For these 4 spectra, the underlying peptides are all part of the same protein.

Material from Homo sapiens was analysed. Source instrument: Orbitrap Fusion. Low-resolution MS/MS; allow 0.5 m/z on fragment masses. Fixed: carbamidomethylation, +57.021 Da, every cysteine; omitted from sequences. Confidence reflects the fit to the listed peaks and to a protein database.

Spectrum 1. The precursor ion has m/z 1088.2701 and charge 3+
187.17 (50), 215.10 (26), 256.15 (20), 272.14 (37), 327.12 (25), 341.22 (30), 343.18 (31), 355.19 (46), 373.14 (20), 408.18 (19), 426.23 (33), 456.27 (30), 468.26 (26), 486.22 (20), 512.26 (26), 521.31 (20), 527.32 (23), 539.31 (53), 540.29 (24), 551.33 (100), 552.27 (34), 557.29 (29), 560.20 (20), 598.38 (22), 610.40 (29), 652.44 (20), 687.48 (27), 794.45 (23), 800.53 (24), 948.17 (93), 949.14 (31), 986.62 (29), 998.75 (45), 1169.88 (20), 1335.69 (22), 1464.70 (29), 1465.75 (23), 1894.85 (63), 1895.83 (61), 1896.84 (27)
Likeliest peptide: TISALAIAALAEAATPYGIESFDSVLK[+8.0142]PLWK[+8.0142]
Confidence in the match: 0.99
Peak annotations: y4 551.33; y16^2 948.17; y16 1894.85; y16 iso1 1895.83; b6-18 539.31; a2 187.17; b4-18 355.19; y17^2 998.75; y4 iso1 552.27; y2 341.22; y12 1464.70; y8 986.62; b6 557.29; y5 687.48; b5-18 468.26; b2 215.10; y6 800.53; b6-18 iso1 540.29; b9-18 794.45; y11 1335.69; b4 373.14; y21^2 1169.88; b5 486.22; b7-18 652.44

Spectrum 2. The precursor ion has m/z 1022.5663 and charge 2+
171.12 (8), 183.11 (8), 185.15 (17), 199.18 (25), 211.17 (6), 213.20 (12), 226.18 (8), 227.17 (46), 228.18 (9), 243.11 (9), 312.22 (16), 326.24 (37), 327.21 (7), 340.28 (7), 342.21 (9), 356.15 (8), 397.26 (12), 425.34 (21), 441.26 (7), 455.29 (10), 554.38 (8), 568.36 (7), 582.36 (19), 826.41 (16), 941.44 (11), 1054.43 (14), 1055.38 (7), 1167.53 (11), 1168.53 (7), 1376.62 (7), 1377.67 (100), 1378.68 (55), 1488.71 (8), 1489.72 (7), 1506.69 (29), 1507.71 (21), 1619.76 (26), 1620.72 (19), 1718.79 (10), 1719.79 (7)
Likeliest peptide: ILVVIEPLLIDEDYYAR[+10.0083]
Confidence in the match: 0.99
Peak annotations: y11 1377.67; y11 iso1 1378.68; b2 227.17; b3 326.24; y12 1506.69; y13 1619.76; a2 199.18; b4 425.34; y12 iso1 1507.71; y4 582.36; y13 iso1 1620.72; y1 185.15; y6 826.41; y8 1054.43; a4 397.26; y9 1167.53; y7 941.44; y14 1718.79; y12-18 1488.71; y14 iso1 1719.79; y9 iso1 1168.53; y8 iso1 1055.38

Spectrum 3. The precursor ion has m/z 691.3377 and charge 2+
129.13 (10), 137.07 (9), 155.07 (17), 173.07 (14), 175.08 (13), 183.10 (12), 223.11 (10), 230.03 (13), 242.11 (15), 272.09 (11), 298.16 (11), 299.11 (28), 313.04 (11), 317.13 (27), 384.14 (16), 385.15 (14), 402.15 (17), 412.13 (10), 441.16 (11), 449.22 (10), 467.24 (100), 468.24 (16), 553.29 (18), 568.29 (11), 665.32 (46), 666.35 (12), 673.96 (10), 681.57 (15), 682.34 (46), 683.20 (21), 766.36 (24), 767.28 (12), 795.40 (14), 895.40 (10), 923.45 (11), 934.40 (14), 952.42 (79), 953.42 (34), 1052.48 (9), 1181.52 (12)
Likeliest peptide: GGDSIGETPTPGASK[+8.0142]
Confidence in the match: 0.99
Peak annotations: y5 467.24; y10 952.42; y7 665.32; precursor-18^2 682.34; y10 iso1 953.42; b4-18 299.11; b4 317.13; y8 766.36; y1 155.07; a5 402.15; y5 iso1 468.24; y8^2 384.14; y2 242.11; y10-18 934.40; b3 230.03; y8 iso1 767.28; y7 iso1 666.35; y3 313.04; y6 568.29; y5-18 449.22; y9 895.40; b5-18 412.13; y1-18 137.07

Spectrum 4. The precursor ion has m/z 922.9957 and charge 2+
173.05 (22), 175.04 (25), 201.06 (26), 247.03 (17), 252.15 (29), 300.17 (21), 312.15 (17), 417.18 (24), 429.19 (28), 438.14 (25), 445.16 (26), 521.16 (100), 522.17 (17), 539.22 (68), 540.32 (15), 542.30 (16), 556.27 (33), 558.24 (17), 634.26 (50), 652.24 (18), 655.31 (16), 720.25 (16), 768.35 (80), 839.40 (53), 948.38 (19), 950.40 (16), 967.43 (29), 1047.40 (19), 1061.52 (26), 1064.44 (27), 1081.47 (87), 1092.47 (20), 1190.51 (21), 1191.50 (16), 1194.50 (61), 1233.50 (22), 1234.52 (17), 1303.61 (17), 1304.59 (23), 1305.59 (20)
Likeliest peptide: SLVEIIEHGLVDEQQK[+8.0142]
Confidence in the match: 0.98
Peak annotations: b4 429.19; b2 201.06; y9 1061.52; a2 173.05; b3 300.17; y10 1190.51; y11^2 652.24; y11 1303.61; y10 iso1 1191.50; b5 542.30; y5 or b6 655.31

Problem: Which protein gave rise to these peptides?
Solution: Splicing factor 3B subunit 1 (SF3B1, O75533).

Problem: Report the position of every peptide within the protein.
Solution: GGDSIGETPTPGASK (319-333), ILVVIEPLLIDEDYYAR (574-590), SLVEIIEHGLVDEQQK (685-700), TISALAIAALAEAATPYGIESFDSVLKPLWK (703-733).

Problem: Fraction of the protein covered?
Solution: Of the 1304 residues in the protein, the peptides cover 79, or 6%.